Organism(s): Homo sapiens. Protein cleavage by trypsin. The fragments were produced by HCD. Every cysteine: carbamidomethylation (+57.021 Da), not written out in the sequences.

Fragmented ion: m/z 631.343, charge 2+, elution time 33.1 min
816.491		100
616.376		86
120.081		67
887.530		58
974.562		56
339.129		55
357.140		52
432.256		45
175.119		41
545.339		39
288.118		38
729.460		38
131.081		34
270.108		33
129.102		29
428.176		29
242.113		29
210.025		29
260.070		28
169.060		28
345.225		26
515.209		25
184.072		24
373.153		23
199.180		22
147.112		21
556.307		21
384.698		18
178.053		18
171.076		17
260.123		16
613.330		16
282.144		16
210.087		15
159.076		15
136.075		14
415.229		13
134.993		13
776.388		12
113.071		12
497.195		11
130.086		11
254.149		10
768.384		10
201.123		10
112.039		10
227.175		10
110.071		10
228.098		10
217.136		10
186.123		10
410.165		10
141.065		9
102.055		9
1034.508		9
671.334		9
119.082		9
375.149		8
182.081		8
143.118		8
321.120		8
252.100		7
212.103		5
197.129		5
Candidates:
1. [+42.0106]-SGTSASLAISGLR	0.99
Calculated mass: 1260.6674 Da; Explained intensity: 52%; Protein match: Immunoglobulin lambda variable 1-47 (IGLV1-47, P01700); Protein positions: 87-99; Species: Homo sapiens
Fragment ions: 175.119 is y1; 345.225 is y3; 432.256 is y4; 545.339 is y5; 616.376 is y6; 729.460 is y7; 816.491 is y8; 887.530 is y9; 974.562 is y10; 288.118 is b3; 375.149 is b4; 415.229 is y4-NH3; 169.060 is b2-H2O; 270.108 is b3-H2O; 357.140 is b4-H2O; 428.176 is b5-H2O; 515.209 is b6-H2O; 102.055 is a1; 159.076 is a2; 260.123 is a3; 201.123 is internal SL